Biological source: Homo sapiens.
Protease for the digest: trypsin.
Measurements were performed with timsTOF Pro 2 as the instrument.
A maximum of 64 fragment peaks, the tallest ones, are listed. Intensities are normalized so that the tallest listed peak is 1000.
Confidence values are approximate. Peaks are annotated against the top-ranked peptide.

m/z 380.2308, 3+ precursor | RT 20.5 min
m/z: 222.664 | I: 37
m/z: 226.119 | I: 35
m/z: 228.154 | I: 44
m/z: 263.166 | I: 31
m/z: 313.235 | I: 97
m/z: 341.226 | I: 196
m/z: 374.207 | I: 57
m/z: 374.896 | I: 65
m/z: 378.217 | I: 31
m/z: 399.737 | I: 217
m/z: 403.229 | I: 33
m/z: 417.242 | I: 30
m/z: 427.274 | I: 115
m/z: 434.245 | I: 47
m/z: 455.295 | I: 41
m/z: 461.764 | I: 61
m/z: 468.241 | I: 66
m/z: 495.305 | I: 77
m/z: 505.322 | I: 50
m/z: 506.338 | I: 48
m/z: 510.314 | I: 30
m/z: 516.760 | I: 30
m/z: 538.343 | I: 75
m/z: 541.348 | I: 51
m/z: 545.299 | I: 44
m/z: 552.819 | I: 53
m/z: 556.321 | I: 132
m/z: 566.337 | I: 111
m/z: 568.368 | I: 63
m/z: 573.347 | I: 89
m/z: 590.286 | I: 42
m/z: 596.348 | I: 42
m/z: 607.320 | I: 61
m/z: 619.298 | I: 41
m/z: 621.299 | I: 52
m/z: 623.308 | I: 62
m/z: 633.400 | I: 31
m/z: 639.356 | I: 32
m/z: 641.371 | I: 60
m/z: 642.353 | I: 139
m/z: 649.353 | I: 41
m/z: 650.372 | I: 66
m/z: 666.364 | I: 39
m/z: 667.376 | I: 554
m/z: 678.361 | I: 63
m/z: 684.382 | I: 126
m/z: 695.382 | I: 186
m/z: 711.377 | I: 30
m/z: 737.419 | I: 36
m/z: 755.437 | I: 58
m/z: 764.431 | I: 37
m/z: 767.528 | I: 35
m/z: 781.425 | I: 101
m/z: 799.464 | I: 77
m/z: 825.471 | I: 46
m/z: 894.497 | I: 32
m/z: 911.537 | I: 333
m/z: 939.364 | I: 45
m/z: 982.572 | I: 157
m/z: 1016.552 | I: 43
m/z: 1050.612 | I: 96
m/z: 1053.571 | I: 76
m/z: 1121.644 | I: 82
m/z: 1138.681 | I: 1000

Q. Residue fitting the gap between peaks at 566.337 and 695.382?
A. They sit 129.045 apart, and that matches glutamate (E) (residue mass 129.043).

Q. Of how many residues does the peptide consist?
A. Residues: 9.

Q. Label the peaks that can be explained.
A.
313.24 a3
341.23 b3
399.74 y6++
427.27 y3-NH3
468.24 int(LPQE)
495.31 int(RLPQ)
538.34 a5
556.32 y4-NH3
566.34 b5
573.35 y4
678.36 b6-NH3
684.38 y5-NH3
695.38 b6
781.43 y6-NH3
911.54 y7
1050.61 y8-NH3
1138.68 p

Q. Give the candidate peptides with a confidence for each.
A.
1. ARLPQEIRR, 0.98

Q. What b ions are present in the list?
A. b3, b5 and b6.

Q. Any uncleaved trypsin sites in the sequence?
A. Total missed: 2 (after R2 and R8).

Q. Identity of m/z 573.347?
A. m/z 573.347 is assigned as y4, that is, the last 4 residues (EIRR), charge 1+.